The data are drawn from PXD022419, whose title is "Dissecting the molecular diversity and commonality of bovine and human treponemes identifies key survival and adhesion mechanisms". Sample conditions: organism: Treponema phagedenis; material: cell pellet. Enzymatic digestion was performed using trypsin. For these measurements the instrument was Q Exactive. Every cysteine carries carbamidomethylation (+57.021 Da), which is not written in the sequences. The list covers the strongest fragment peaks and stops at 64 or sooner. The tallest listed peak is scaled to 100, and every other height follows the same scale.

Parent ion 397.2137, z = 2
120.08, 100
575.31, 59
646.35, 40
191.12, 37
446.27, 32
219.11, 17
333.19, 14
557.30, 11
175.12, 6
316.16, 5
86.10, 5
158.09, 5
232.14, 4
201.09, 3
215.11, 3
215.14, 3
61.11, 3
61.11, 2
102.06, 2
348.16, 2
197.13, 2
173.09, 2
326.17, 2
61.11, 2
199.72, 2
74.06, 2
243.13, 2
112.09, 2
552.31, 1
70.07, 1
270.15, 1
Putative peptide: FAELTGR
Confidence: 99%
Modifications: none
Molecular formula: C35H56N10O11
Monoisotopic mass: 792.4130 Da
Mass error: -0.2 ppm
Share of listed intensity explained: 96%
Cleavages seen: 6 of 6
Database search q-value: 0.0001
Residues the ladder does not order: none
Assignments: imm T 74.06, imm L/I 86.10, imm E 102.06, imm R-NH3 112.09, imm F 120.08, y1-NH3 158.09, internal AE-CO 173.09, y1 175.12, a2 191.12, internal LT-H2O 197.13, internal AE 201.09, y2-NH3 215.11, internal LT 215.14, b2 219.11, y2 232.14, internal EL 243.13, y3-NH3 316.16, y3 333.19, b3 348.16, y4 446.27, y5-H2O 557.30, y5 575.31, y6 646.35